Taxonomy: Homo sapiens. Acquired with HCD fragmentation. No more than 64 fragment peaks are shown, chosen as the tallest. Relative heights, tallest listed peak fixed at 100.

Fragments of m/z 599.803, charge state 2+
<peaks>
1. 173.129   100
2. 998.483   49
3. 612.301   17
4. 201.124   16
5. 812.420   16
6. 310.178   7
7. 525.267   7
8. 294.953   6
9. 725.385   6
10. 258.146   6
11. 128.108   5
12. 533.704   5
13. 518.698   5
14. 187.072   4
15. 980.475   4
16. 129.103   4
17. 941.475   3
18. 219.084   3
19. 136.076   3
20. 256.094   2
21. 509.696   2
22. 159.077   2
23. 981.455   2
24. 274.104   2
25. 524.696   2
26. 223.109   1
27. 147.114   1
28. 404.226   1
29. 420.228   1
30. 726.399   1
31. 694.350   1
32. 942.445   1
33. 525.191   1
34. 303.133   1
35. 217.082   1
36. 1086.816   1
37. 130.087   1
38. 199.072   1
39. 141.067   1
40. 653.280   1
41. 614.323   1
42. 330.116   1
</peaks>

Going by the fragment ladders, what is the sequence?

The precursor ion (m/z 599.803, charge 2+) has a neutral mass of 1197.591 Da.

y series | from C-terminus | start H2O + H+ (19.018):
y1 147.114: +128.096 = K
y2 310.178: +163.064 = Y
y4 525.267: +215.089 = a gap that could be N + T, or Q + S
y5 612.301: +87.034 = S
y6 725.385: +113.084 = L/I
y7 812.420: +87.035 = S
y(n) 998.483: +186.063 = a gap that could be W, or A + D, or E + G
The gap from the last y ion to the whole peptide (MH+) is 200.12, which corresponds to a gap that could be L/I + S, or T + V

b series, read from the N-terminus, beginning at a proton (1.007):
b2 201.124: +200.117 = a gap that could be L/I + S, or T + V
b3 258.146: +57.022 = G

Between the cleavages of b 258.146 and y 812.420, by the precursor mass: 129.04 = E

What the steps support is [gap 200.117]GESLS[gap 215.089]YK; they leave the rest open. L is written for L/I.

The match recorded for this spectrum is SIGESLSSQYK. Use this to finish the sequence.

SI accounts for the 200.117 gap (calc. 200.116).
SQ accounts for the 215.089 gap (calc. 215.091).
Total: 1197.588 Da calculated, 1197.591 Da from the precursor.

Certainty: 0.99
Matched peaks: 129.103 -> y1-H2O+, 130.087 -> y1-NH3+, 136.076 -> immonium Y, 147.114 -> y1+, 159.077 -> int(GE-CO), 173.129 -> a2+, 187.072 -> int(GE), 199.072 -> int(ES-H2O), 201.124 -> b2+, 217.082 -> int(ES), 256.094 -> int(GES-H2O), 258.146 -> b3+, 274.104 -> int(GES), 303.133 -> int(SSQ), 310.178 -> y2+, 420.228 -> y3-H2O+, 525.267 -> y4+, 612.301 -> y5+, 725.385 -> y6+, 812.420 -> y7+, 980.475 -> y9-H2O+, 981.455 -> y9-NH3+, 998.483 -> y9+